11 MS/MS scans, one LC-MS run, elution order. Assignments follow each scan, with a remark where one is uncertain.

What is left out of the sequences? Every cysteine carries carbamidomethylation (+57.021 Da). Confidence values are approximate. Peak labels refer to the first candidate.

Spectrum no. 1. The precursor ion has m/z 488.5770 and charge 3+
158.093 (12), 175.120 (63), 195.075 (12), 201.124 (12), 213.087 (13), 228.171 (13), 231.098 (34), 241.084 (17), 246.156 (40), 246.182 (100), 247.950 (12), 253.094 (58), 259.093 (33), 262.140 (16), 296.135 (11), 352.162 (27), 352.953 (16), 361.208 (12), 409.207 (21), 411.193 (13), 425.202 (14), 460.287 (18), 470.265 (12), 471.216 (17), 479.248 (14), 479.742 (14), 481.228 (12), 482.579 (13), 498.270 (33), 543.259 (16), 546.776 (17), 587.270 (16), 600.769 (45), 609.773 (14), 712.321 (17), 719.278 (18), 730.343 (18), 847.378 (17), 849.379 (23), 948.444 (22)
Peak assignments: no assignments
Possible sequences: no peptide assigned

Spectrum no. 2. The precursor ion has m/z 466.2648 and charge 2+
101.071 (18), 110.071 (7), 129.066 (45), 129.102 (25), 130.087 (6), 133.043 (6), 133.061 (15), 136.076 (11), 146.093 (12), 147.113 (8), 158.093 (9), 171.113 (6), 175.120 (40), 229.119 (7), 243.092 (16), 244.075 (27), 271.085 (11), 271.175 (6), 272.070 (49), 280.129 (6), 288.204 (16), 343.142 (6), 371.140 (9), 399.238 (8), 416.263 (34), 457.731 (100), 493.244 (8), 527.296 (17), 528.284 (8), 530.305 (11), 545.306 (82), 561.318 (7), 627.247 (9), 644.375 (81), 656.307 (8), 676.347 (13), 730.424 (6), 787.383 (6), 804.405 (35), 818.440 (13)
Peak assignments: 147.113 = y1 | 818.440 = y8 | 171.113 = b2 | 129.102 = y1-18 | 130.087 = y1-17 | 101.071 = Imm-Q
Possible sequences:
1. IGTTNIQGK [60%]
2. another sequence or form [40%]
Probably co-isolated: QCVEQIR (2+), giving 175.120 = y1 | 288.204 = y2 | 416.263 = y3 | 545.306 = y4 | 644.375 = y5 | 804.405 = y6

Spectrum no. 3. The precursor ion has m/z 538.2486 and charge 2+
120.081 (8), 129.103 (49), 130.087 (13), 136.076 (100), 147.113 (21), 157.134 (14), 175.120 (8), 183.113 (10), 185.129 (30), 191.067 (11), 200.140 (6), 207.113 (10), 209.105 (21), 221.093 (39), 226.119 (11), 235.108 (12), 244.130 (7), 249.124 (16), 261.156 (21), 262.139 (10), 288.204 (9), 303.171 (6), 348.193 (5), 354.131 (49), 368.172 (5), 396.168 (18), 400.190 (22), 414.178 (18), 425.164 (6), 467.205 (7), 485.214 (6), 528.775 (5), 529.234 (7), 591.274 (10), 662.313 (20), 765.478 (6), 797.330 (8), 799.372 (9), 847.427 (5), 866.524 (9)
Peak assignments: no assignments
Possible sequences: no peptide assigned

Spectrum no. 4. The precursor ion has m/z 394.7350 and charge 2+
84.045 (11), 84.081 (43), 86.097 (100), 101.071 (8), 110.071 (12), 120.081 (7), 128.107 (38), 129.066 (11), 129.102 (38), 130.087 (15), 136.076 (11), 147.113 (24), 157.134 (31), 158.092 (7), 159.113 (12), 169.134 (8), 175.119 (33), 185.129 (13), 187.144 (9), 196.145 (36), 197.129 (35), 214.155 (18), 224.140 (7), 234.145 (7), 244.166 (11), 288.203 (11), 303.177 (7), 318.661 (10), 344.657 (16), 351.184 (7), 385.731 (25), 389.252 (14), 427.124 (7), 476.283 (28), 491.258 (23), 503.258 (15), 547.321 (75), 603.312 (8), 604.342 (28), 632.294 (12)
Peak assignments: 175.119 = y1 | 288.203 = y2 | 389.252 = y3 | 476.283 = y4 | 547.321 = y5 | 158.092 = y1-17 | 224.140 = b2-18 | 101.071 = a1 | 214.155 = a2 | 385.731 = precursor-18^2 | 84.045 = Imm-Q-17 | 86.097 = Imm-L/I
Possible sequences:
1. QIASTLR [95%]
Calculated monoisotopic mass: 787.4552 Da | Bond coverage: 5 of 6 | Taxon: Bombyx mori

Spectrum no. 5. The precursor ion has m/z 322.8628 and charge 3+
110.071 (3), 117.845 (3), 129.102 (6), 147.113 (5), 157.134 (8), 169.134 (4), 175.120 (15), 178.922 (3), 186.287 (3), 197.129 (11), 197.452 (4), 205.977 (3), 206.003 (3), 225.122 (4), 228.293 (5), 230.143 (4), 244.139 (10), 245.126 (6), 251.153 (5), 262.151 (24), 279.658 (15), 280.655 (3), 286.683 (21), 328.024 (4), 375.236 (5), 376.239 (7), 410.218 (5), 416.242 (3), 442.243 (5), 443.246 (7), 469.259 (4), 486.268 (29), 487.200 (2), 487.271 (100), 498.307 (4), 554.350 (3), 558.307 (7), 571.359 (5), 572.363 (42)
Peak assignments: no assignments
Possible sequences: no reliable match

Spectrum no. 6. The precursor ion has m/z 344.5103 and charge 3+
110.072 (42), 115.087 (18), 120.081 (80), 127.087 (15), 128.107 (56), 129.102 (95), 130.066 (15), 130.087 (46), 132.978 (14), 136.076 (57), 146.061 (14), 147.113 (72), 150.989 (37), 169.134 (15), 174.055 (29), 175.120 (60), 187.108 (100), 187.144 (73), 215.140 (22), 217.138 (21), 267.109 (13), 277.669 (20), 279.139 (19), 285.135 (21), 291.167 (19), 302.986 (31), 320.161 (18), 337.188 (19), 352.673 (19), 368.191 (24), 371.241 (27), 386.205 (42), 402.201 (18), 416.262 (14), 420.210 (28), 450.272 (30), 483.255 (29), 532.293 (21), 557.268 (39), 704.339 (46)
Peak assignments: no assignments
Possible sequences: unknown

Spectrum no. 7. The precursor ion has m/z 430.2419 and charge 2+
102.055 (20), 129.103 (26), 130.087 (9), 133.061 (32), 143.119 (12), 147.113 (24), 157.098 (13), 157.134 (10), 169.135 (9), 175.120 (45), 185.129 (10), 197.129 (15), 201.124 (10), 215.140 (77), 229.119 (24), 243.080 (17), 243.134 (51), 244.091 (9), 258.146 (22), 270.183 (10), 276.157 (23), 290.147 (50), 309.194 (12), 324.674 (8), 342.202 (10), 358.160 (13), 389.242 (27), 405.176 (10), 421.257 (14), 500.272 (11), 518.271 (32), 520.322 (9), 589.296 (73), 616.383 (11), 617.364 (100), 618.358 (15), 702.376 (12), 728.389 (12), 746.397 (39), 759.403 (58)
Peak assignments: 147.113 = y1 | 276.157 = y2 | 389.242 = y3 | 746.397 = y6 | 243.134 = b2 | 342.202 = b3 | 129.103 = y1-18 | 130.087 = y1-17 | 258.146 = y2-18 | 500.272 = y4-18 | 728.389 = y6-18 | 215.140 = a2 | 358.160 = internal EVE | 102.055 = Imm-E
Possible sequences:
1. LEVELEK [95%]
Calculated monoisotopic mass: 858.4698 Da | Bond coverage: 6 of 6
Probably co-isolated: VGIALDDR (2+), giving 157.098 = b2 | 175.120 = y1 | 270.183 = b3 | 290.147 = y2 | 405.176 = y3 | 589.296 = y5 | 702.376 = y6 | 759.403 = y7

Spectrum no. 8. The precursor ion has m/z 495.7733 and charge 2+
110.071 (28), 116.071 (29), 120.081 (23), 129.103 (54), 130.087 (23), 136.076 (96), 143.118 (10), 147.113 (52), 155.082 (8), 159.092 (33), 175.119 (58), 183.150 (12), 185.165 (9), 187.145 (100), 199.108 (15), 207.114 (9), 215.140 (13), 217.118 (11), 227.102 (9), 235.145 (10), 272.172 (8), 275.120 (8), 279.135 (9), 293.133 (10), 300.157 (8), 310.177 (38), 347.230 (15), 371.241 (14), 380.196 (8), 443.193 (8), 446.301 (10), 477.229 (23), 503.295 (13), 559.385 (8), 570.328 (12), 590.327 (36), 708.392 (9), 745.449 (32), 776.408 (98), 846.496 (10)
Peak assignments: 175.119 = y1 | 503.295 = y4 | 590.327 = y5 | 776.408 = y6 | 215.140 = b2 | 380.196 = y6-17^2 | 187.145 = a2 | 159.092 = Imm-W
Possible sequences:
1. TIWSTINR [75%]
2. TLWSSIQR [5%]
3. another sequence or form [20%]
More than one sequence is compatible with the scan.

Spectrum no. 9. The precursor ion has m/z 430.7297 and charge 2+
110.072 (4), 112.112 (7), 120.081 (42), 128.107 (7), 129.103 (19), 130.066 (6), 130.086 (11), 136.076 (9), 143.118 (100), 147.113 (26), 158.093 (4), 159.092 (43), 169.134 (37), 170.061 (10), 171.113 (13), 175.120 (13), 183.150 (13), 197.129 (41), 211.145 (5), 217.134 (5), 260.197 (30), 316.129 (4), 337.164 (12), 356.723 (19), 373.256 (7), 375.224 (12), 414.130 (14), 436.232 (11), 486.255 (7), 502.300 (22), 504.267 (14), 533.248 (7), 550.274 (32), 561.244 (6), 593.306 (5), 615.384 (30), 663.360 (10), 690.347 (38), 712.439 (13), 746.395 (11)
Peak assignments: 147.113 = y1 | 260.197 = y2 | 375.224 = y3 | 504.267 = y4 | 690.347 = y5 | 171.113 = b2 | 129.103 = y1-18 | 130.086 = y1-17 | 486.255 = y4-18 | 337.164 = y5-17^2 | 143.118 = a2 | 316.129 = internal WE | 159.092 = Imm-W
Possible sequences:
1. GLWEDLK [90%]
Calculated monoisotopic mass: 859.4440 Da | Bond coverage: 5 of 6

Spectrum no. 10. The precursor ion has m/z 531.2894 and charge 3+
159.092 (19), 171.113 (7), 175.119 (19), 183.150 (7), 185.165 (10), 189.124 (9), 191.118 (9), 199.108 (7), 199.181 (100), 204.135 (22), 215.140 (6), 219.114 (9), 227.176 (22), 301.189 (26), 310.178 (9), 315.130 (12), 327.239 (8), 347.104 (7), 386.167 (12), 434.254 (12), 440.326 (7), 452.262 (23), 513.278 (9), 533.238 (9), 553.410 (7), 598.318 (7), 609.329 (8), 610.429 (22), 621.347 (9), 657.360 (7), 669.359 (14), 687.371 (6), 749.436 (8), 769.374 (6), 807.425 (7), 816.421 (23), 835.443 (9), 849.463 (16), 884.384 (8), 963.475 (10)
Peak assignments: 204.135 = y2 | 301.189 = y3 | 657.360 = y6 | 452.262 = b4 | 749.436 = b7 | 513.278 = y9-18^2 | 434.254 = b4-18 | 159.092 = Imm-W
Possible sequences:
1. RPPTPLSWENLPGK [80%]
2. another sequence or form [20%]

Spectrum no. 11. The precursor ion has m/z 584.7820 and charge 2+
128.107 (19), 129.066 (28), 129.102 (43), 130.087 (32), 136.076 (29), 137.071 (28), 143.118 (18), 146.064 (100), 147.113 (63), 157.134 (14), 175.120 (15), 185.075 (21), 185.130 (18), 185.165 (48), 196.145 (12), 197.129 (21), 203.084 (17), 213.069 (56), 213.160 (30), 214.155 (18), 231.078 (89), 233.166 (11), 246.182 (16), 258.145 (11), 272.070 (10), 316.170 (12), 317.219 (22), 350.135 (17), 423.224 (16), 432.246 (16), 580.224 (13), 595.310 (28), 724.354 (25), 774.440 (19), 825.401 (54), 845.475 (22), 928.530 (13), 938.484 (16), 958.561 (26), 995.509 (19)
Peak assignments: 147.113 = y1 | 423.224 = y3 | 129.102 = y1-18 | 130.087 = y1-17 | 258.145 = y2-18 | 272.070 = b2-18
Possible sequences:
1. ECLTEIFEK [55%]
2. another sequence or form [45%]

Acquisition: Taxonomy: Bombyx mori. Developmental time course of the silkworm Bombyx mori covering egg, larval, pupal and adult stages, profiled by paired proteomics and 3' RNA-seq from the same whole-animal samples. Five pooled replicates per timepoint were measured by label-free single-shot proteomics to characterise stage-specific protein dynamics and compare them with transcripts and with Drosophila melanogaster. Experimental condition: material: whole animal; time: pupa, day 3 post-pupation; stage: pupa. Protease: trypsin. Note that the data were acquired on Orbitrap Exploris 480 with HCD fragmentation.